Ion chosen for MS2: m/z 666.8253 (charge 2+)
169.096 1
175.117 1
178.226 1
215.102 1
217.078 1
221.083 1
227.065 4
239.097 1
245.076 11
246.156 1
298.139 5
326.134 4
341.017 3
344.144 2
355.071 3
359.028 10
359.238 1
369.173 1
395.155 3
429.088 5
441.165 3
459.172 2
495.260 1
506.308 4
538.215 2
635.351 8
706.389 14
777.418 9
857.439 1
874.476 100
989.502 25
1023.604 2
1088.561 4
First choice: EDVDPAAEFLAR
Certainty: 0.99
Runners-up: none
PTMs: none | Monoisotopic mass: 1331.6357 Da | Error: +0.2 ppm | Bonds covered: 10 of 11 | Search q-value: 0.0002 | Protein: Clathrin light chain (Clc, Q9VWA1) | Protein positions: 11-22 | Residues the ladder does not order: E1-D2
Peak assignments: [(874.476, "y8"), (989.502, "y9"), (706.389, "y6"), (245.076, "b2"), (777.418, "y7"), (635.351, "y5"), (326.134, "b3-H2O"), (506.308, "y4"), (227.065, "b2-H2O"), (1088.561, "y10"), (441.165, "b4-H2O"), (459.172, "b4"), (538.215, "b5-H2O"), (344.144, "b3"), (857.439, "y8-NH3"), (215.102, "internal DV"), (169.096, "internal PA"), (175.117, "y1"), (217.078, "a2"), (359.238, "y3"), (246.156, "y2"), (369.173, "internal PAAE"), (495.260, "y9^2")]

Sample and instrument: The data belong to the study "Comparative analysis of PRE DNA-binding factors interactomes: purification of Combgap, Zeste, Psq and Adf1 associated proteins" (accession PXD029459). The sample is from Drosophila melanogaster. Conditions of this sample: strain: S2 cells; material: nuclear extract; extract: immunoprecipitation eluate. Protein cleavage by trypsin. The instrument was Orbitrap Fusion Lumos.